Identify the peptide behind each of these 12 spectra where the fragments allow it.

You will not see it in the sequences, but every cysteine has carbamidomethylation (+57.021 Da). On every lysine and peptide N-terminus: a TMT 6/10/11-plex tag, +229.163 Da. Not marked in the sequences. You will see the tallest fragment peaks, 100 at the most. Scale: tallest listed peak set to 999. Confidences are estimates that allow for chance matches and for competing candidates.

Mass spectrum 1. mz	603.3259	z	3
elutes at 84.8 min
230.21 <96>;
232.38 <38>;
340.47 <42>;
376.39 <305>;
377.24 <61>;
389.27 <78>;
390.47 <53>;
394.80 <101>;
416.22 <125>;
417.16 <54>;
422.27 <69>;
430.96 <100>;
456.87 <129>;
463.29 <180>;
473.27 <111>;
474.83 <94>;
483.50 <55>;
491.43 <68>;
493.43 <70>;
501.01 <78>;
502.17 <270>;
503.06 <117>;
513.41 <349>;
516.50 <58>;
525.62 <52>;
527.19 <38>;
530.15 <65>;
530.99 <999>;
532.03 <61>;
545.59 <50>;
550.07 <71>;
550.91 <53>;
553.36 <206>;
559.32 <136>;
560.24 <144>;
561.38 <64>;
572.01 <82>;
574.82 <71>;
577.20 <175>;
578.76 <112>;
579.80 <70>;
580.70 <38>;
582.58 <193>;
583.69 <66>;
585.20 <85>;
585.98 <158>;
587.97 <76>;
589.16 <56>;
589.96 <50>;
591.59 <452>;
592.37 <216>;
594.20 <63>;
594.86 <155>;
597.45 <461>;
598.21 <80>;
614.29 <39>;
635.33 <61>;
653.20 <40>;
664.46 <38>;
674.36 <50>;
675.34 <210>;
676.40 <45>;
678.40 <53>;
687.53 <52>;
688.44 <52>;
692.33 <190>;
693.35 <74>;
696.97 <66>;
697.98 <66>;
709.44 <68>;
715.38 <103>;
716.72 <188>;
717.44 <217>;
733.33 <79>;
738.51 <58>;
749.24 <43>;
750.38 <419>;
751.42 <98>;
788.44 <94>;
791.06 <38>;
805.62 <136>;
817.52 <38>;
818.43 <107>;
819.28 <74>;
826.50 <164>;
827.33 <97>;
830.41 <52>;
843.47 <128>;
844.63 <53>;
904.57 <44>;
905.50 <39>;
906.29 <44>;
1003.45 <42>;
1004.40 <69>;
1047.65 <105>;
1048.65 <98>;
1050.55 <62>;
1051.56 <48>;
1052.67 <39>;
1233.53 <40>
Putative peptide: SVPTTQCLDNSK
Chance of being right: 0.99
Chemical formula: C70[13C]8H132N18[15N]2O26S
Calculated mass: 1806.9551 Da
Share of listed intensity explained: 32%
Bond coverage: 10 of 11
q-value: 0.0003
Marked peaks:
y1: 376.39
y1 13C: 377.24
b2: 416.22
y2: 463.29
b7^2: 502.17
b3: 513.41
y3-NH3: 560.24
y3-NH3 13C: 561.38
y3: 577.20
precursor-H2O^3: 597.45
b4: 614.29
y4-H2O: 674.36
y4-NH3: 675.34
y4-NH3 13C: 676.40
y4: 692.33
y4 13C: 693.35
y10^2: 696.97
b5: 715.38
b11^2: 716.72
y5-NH3: 788.44
y5: 805.62
b6: 843.47
b6 13C: 844.63
b7: 1003.45

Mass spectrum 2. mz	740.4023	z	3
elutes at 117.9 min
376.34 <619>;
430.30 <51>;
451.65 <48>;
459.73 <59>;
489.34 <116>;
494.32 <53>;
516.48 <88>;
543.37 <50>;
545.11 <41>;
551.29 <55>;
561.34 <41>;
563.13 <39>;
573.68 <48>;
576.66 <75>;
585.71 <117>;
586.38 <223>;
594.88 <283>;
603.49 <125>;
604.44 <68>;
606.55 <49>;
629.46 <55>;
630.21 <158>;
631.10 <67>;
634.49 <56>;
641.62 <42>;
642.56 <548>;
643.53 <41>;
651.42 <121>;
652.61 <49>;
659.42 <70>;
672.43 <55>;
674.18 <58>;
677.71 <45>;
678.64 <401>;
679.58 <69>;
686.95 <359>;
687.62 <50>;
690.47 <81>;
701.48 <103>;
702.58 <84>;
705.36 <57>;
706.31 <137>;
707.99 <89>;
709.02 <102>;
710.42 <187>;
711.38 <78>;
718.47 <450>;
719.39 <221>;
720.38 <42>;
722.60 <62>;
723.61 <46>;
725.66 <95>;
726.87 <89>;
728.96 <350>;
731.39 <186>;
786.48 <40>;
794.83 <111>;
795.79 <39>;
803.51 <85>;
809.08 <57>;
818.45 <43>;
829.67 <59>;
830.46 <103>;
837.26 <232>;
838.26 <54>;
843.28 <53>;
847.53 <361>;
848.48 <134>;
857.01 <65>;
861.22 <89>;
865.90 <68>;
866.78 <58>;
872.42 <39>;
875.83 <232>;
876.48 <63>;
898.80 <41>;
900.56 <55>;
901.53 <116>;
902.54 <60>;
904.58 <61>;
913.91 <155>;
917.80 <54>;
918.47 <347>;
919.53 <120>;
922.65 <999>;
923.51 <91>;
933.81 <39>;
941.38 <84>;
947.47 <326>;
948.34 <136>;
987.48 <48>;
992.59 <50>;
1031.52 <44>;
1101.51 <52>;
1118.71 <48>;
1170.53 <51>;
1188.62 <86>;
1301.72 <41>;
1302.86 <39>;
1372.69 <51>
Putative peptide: LSSLNQDNSLAEDNLK
Chance of being right: 0.99
Chemical formula: C88[13C]8H161N23[15N]2O34
Calculated mass: 2218.1847 Da
Share of listed intensity explained: 47%
Bond coverage: 9 of 15
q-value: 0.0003
Marked peaks:
y1: 376.34
b2: 430.30
y2 or a3: 489.34
y7^2: 516.48
b9^2: 594.88
y3: 603.49
b10-H2O^2: 642.56
b10^2: 651.42
b11^2: 686.95
y4-NH3: 701.48
y4: 718.47
y4 13C: 719.39
b13^2: 809.08
y5-NH3: 830.46
y5: 847.53
y5 13C: 848.48
y6-H2O: 900.56
y6-NH3: 901.53
y6-NH3 13C: 902.54
y6: 918.47
y6 13C: 919.53
b15^2: 922.65
b7: 987.48
y8: 1118.71
b9: 1188.62
b10: 1301.72
b10 13C: 1302.86
b11: 1372.69

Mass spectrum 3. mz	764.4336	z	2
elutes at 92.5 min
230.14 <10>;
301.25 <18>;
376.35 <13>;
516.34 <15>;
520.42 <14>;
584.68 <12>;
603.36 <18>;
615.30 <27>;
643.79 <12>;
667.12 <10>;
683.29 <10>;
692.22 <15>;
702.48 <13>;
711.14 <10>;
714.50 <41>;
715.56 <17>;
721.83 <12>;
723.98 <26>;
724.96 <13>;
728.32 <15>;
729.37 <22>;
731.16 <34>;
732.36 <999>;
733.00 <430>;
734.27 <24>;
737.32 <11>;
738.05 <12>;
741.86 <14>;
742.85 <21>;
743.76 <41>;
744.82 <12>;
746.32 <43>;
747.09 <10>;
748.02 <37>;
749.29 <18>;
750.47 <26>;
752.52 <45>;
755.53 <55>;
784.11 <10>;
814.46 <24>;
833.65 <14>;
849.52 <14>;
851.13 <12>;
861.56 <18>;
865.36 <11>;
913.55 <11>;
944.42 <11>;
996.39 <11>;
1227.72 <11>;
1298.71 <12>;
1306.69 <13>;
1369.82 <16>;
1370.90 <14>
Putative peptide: ASQVVFM[Oxidation]SGK
Chance of being right: 0.90
Chemical formula: C62[13C]8H116N14[15N]2O19S
Calculated mass: 1526.8532 Da
Share of listed intensity explained: 8%
Bond coverage: 4 of 9
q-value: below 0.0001
Marked peaks:
y1: 376.35
b4: 615.30
b5: 714.50
b5 13C: 715.56
precursor-H2O^2: 755.53
y5: 814.46
b6: 861.56

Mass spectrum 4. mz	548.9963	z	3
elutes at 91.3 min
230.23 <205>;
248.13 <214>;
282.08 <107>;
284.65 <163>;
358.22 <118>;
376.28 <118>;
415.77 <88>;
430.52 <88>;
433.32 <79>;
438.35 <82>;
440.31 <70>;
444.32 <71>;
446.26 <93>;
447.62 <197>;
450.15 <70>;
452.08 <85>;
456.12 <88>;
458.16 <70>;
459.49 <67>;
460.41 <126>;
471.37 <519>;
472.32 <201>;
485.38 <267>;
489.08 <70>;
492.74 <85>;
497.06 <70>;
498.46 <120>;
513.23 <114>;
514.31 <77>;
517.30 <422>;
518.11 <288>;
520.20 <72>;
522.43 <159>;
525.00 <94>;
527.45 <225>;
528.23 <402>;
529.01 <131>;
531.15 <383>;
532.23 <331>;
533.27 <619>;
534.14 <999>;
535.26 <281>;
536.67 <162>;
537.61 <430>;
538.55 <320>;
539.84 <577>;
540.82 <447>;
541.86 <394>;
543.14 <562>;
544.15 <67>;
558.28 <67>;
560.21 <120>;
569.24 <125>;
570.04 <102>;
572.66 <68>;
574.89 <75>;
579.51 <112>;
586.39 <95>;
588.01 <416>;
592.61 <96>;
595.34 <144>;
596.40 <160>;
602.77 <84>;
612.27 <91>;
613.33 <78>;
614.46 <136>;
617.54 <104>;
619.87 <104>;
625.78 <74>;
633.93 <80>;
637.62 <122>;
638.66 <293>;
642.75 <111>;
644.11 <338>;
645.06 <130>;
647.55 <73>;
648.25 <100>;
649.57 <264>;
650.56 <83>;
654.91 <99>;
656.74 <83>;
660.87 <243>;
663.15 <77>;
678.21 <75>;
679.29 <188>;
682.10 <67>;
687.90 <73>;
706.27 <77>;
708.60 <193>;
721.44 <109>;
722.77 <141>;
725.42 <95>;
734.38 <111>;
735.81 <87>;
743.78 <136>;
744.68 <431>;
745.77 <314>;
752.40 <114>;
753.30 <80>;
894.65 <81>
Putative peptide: GALPPSPALPRPSR
Chance of being right: 0.99
Chemical formula: C71[13C]4H126N21[15N]O19
Calculated mass: 1643.9674 Da
Share of listed intensity explained: 17%
Bond coverage: 6 of 13
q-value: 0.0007
Marked peaks:
b2: 358.22
b3: 471.37
b3 13C: 472.32
b9^2: 517.30
precursor-H2O^3: 543.14
y11^2: 588.01
y5: 612.27
b11^2: 644.11
b5-H2O: 647.55
y6: 725.42
b6: 752.40

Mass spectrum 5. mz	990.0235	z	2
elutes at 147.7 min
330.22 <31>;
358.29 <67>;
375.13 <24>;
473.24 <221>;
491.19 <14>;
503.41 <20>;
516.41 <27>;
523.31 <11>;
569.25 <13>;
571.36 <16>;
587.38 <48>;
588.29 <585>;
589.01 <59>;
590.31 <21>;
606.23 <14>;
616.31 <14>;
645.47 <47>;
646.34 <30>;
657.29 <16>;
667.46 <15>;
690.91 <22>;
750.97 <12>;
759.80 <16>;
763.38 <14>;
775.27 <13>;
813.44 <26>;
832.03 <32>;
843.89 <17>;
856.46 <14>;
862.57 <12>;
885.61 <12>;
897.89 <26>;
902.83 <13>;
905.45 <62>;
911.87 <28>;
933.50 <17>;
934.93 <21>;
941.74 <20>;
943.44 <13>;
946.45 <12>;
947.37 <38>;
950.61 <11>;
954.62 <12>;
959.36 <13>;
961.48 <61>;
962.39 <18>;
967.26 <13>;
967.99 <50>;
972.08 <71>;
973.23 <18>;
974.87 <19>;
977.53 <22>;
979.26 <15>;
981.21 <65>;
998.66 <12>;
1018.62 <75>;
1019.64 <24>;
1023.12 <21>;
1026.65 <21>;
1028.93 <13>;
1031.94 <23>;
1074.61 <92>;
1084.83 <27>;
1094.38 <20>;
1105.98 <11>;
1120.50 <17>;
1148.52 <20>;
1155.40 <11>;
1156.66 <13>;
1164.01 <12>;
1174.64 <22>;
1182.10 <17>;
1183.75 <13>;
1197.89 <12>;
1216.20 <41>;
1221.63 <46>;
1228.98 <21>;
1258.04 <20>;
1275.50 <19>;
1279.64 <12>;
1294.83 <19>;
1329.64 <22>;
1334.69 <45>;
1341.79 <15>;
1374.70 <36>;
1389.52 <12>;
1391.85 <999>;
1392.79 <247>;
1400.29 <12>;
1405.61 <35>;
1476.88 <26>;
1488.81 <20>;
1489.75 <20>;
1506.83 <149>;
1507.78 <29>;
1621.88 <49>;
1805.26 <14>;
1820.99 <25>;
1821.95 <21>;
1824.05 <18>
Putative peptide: QDDPFELFIAATNIR
Chance of being right: 0.99
Chemical formula: C87[13C]4H140N21[15N]O27
Calculated mass: 1978.0363 Da
Share of listed intensity explained: 67%
Bond coverage: 9 of 14
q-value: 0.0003
Marked peaks:
a1: 330.22
b1: 358.29
b2: 473.24
y4: 503.41
b3: 588.29
y6: 645.47
y8: 905.45
b6: 961.48
b6 13C: 962.39
precursor-H2O^2: 981.21
y9: 1018.62
y9 13C: 1019.64
b7: 1074.61
b8: 1221.63
b9: 1334.69
y12-NH3: 1374.70
y12: 1391.85
y12 13C: 1392.79
b10: 1405.61
b11: 1476.88
y13-H2O: 1488.81
y13: 1506.83
y13 13C: 1507.78
y14: 1621.88

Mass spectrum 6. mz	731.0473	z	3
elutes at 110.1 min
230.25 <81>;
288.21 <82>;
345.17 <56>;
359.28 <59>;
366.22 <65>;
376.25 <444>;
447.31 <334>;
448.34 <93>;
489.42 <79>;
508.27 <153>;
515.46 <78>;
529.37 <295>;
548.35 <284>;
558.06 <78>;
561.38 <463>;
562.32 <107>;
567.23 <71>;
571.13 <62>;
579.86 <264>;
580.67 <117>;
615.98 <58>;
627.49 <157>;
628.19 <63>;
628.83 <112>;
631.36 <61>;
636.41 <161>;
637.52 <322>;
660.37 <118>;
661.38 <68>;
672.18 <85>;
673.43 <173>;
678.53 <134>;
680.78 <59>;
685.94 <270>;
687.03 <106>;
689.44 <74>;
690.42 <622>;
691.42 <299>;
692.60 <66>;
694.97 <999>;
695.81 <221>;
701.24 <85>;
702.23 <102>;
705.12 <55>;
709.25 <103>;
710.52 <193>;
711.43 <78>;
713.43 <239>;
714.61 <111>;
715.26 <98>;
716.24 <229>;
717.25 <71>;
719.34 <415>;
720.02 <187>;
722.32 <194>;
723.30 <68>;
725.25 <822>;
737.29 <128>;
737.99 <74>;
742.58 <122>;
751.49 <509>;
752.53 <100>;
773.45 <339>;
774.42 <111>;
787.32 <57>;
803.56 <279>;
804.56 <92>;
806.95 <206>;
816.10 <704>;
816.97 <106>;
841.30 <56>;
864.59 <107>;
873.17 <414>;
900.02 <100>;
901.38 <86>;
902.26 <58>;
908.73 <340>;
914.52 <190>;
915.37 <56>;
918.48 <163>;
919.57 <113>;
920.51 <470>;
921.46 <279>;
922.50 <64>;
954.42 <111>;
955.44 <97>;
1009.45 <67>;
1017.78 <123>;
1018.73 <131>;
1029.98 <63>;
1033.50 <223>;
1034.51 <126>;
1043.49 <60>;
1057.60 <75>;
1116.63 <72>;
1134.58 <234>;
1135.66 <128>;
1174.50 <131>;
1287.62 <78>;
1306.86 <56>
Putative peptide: EETALFHTDDIENAK
Chance of being right: 0.99
Chemical formula: C90[13C]8H153N21[15N]2O33
Calculated mass: 2190.1210 Da
Share of listed intensity explained: 62%
Bond coverage: 11 of 14
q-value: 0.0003
Marked peaks:
y1: 376.25
y2: 447.31
y2 13C: 448.34
b7^2: 529.37
y3: 561.38
y3 13C: 562.32
b8^2: 579.86
y9-H2O^2: 627.49
y9^2: 636.41
b9^2: 637.52
b4: 660.37
y4-NH3: 673.43
b10-H2O^2: 685.94
y4: 690.42
y4 13C: 691.42
b10^2: 694.97
precursor-H2O^3: 725.25
b11-H2O^2: 742.58
b11^2: 751.49
b5: 773.45
b5 13C: 774.42
y5: 803.56
y5 13C: 804.56
b12-H2O^2: 806.95
b12^2: 816.10
b13^2: 873.17
b14^2: 908.73
y6: 918.48
y6 13C: 919.57
b6: 920.51
b6 13C: 921.46
y7: 1033.50
y7 13C: 1034.51
b7: 1057.60
y8-H2O: 1116.63
y8: 1134.58
y8 13C: 1135.66

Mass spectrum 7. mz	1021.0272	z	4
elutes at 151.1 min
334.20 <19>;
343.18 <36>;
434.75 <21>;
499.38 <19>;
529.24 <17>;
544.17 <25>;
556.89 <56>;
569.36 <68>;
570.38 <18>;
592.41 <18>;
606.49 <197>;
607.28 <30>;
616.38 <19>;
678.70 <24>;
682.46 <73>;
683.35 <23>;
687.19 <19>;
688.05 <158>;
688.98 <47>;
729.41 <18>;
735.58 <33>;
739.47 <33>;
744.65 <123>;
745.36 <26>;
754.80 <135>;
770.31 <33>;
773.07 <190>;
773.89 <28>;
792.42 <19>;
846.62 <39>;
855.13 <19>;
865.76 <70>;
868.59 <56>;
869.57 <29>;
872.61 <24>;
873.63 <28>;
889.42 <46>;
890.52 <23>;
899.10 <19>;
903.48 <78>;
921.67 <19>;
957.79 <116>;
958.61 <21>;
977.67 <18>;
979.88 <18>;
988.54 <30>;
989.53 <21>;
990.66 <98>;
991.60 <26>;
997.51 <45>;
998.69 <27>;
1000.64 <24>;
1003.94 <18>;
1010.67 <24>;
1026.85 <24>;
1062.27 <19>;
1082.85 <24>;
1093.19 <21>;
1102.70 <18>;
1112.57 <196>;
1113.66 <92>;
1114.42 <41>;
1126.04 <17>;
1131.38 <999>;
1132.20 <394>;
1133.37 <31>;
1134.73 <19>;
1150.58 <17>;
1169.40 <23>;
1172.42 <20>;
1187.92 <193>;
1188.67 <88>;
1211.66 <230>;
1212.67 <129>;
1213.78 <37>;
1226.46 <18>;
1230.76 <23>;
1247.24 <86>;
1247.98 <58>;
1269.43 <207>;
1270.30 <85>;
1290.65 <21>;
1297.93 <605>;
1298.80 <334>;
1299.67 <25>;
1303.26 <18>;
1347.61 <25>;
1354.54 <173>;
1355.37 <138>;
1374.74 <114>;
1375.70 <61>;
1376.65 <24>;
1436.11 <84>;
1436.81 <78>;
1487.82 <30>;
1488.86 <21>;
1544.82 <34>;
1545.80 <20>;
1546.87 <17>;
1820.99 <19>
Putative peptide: IPELGEEDVYIGYLPLAHVLELSAELVCLSHGCR
Chance of being right: 0.99
Chemical formula: C180[13C]4H291N44[15N]O55S2
Calculated mass: 4080.0903 Da
Share of listed intensity explained: 66%
Bond coverage: 17 of 33
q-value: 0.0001
Marked peaks:
b1: 343.18
b3: 569.36
b3 13C: 570.38
b9^2: 606.49
b4: 682.46
b4 13C: 683.35
b10^2: 688.05
b5: 739.47
b11^2: 744.65
y20^3: 754.80
b12^2: 773.07
b6: 868.59
b6 13C: 869.57
y7: 889.42
y7 13C: 890.52
y25^3: 957.79
y8: 988.54
y8 13C: 989.53
y17^2 or y26^3: 990.66
b7: 997.51
b7 13C: 998.69
y19^2: 1082.85
b8: 1112.57
b8 13C: 1113.66
y20^2: 1131.38
y21^2: 1187.92
b9: 1211.66
b9 13C: 1212.67
y33^3: 1247.24
y22^2: 1269.43
b21^2: 1290.65
y23^2: 1297.93
y24^2: 1354.54
b10: 1374.74
b10 13C: 1375.70
y25^2: 1436.11
b11: 1487.82
b11 13C: 1488.86
b12: 1544.82
b12 13C: 1545.80

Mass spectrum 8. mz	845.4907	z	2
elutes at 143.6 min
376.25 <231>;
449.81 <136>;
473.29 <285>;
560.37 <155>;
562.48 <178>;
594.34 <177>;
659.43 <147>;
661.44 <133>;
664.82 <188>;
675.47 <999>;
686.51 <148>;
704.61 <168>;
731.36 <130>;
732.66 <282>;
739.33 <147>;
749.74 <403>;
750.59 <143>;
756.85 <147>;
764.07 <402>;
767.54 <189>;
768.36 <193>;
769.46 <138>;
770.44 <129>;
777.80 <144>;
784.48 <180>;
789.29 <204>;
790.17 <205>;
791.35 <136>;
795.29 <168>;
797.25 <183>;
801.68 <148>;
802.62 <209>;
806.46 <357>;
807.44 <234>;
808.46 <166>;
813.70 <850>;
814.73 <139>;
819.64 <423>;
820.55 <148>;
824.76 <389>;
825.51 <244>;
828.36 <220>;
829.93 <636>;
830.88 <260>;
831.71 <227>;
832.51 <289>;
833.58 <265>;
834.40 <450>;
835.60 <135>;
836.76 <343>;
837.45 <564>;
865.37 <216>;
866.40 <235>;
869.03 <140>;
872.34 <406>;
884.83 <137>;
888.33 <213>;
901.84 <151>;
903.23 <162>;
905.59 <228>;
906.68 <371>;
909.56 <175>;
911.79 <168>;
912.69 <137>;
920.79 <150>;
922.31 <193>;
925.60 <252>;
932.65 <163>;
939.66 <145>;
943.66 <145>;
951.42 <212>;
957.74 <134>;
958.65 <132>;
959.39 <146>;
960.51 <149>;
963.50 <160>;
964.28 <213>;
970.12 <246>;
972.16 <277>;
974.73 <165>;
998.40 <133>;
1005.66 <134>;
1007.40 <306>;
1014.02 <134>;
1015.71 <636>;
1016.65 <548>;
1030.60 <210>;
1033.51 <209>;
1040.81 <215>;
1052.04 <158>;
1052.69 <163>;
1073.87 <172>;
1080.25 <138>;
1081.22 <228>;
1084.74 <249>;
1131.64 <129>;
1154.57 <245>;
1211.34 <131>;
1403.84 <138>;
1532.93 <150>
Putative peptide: GSSVDGSPLLLFLR
Chance of being right: 0.90
Chemical formula: C74[13C]4H129N18[15N]O22
Calculated mass: 1688.9664 Da
Share of listed intensity explained: 17%
Bond coverage: 6 of 13
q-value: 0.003
Marked peaks:
b4: 560.37
y5: 661.44
b5: 675.47
a6: 704.61
b6: 732.66
b7: 819.64
b7 13C: 820.55
precursor-H2O^2: 836.76
precursor-NH3^2: 837.45
y9: 1015.71
y13: 1403.84

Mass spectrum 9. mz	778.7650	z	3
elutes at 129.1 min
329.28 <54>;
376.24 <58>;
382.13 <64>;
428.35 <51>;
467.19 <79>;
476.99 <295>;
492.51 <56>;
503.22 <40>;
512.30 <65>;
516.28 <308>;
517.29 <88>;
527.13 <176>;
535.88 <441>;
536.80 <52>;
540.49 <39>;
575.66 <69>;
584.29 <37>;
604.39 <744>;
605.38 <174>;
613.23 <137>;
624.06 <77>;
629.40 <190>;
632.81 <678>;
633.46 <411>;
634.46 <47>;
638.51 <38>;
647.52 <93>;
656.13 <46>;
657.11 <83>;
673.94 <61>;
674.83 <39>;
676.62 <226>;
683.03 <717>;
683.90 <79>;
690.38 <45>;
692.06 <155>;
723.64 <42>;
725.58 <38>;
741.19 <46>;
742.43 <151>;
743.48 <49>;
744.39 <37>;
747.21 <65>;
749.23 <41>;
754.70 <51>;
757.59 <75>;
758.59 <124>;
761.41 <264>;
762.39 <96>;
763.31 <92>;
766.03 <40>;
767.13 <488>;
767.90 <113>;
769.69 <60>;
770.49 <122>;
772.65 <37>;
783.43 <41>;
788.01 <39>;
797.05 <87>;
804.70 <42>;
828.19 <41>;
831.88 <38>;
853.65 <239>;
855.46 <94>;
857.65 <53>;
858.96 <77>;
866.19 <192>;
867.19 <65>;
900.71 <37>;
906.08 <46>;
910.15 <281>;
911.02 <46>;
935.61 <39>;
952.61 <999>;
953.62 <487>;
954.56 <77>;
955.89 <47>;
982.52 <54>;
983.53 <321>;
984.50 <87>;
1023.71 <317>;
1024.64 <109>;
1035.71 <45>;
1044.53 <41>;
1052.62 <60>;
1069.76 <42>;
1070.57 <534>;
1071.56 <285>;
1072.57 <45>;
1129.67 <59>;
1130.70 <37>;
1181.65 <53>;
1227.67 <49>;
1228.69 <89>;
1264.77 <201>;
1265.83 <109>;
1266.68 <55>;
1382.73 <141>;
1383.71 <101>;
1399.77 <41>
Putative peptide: CLTPPGQSPGSAPIIININR
Chance of being right: 0.99
Chemical formula: C99[13C]4H173N28[15N]O30S
Calculated mass: 2333.2728 Da
Share of listed intensity explained: 66%
Bond coverage: 10 of 19
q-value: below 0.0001
Marked peaks:
y8^2: 476.99
b2: 503.22
y9^2: 512.30
y4: 516.28
y4 13C: 517.29
b8^2: 535.88
b3: 604.39
b3 13C: 605.38
b10^2: 613.23
y5: 629.40
y12^2: 632.81
b11-H2O^2: 647.52
y13^2: 676.62
b12-H2O^2: 683.03
b12^2: 692.06
y6: 742.43
y6 13C: 743.48
a5: 770.49
b14^2: 797.05
b15^2: 853.65
b6 or y7: 855.46
y17^2: 866.19
b16^2: 910.15
y8-NH3: 935.61
y8: 952.61
y8 13C: 953.62
b7: 983.53
b7 13C: 984.50
y9 or b18^2: 1023.71
b8-H2O: 1052.62
b8: 1070.57
b8 13C: 1071.56
y12: 1264.77
y12 13C: 1265.83
b12: 1382.73
b12 13C: 1383.71

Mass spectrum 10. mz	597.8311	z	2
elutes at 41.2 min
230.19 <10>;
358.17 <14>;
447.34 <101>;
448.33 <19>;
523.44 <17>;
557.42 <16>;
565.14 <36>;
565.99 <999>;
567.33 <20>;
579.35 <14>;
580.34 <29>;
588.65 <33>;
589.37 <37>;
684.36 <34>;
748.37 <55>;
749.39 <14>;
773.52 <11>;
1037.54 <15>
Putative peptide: TACEGAK
Chance of being right: 0.60
Marked peaks:
y2: 447.34
y2 13C: 448.33
precursor-H2O^2: 588.65
b5: 748.37
b5 13C: 749.39

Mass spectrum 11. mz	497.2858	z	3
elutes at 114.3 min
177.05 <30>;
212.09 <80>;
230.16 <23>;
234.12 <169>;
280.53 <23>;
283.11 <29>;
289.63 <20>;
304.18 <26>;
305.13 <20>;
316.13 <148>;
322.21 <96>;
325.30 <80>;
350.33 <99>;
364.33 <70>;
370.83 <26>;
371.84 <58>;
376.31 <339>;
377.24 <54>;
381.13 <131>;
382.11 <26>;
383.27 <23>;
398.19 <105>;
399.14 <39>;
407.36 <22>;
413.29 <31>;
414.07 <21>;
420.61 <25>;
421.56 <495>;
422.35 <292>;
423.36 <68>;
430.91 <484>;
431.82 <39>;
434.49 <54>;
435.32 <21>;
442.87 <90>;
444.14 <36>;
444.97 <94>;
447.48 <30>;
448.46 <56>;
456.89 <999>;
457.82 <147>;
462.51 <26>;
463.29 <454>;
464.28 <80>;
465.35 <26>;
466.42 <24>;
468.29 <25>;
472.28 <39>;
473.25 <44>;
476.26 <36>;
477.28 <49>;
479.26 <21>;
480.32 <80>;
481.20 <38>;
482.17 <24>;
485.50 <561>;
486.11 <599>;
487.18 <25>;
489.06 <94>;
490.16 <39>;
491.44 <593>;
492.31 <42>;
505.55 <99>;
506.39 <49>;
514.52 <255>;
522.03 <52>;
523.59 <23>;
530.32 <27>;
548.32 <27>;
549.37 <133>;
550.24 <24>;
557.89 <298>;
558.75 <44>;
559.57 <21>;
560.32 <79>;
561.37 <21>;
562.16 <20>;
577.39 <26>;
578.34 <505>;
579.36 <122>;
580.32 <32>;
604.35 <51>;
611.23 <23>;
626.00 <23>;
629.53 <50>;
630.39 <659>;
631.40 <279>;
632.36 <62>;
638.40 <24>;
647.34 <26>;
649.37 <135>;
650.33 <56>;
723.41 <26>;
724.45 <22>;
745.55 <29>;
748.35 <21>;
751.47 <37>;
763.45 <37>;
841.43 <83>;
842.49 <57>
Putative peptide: LTWPNADSK
Chance of being right: 0.99
Chemical formula: C62[13C]8H110N14[15N]2O19
Calculated mass: 1488.8342 Da
Share of listed intensity explained: 55%
Bond coverage: 6 of 8
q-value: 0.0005
Marked peaks:
y4^2: 325.30
y1: 376.31
y1 13C: 377.24
b5^2: 421.56
y6^2: 430.91
b6^2: 456.89
y2: 463.29
y2 13C: 464.28
precursor-H2O^3: 491.44
b7-H2O^2: 505.55
b7^2: 514.52
b8^2: 557.89
y3: 578.34
y3 13C: 579.36
b3: 630.39
b3 13C: 631.40
y4: 649.37
y4 13C: 650.33
y5: 763.45
b5: 841.43

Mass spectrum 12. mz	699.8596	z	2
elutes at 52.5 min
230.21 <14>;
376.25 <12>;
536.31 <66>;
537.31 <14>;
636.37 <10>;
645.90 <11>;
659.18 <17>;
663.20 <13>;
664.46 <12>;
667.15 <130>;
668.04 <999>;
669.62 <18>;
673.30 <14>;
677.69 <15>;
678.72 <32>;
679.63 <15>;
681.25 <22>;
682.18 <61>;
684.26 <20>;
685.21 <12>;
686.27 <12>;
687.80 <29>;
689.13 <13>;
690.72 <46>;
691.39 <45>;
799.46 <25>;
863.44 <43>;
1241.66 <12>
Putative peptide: GAATAM[Oxidation]DCK
Chance of being right: 0.90
Chemical formula: C51[13C]8H101N13[15N]2O19S2
Calculated mass: 1397.7049 Da
Share of listed intensity explained: 10%
Bond coverage: 2 of 8
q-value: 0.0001
Marked peaks:
y1: 376.25
y2: 536.31
y2 13C: 537.31
precursor-H2O^2: 690.72
b7: 863.44

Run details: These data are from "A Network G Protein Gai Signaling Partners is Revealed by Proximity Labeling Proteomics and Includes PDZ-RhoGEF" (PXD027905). Origin (species): Homo sapiens. Reduction with DTT, chloroacetamide alkylation, trypsin digestion, C18 desalting, TMT10plex labeling, pooled, high-pH reversed-phase fractionation into 8 fractions; nano-LC C18 50 cm, Orbitrap Fusion, multinotch SPS-MS3 quantitation. Protein cleavage by trypsin. Instrument = Orbitrap Fusion; fragmentation = CID. Fragment tolerance: 0.5 m/z.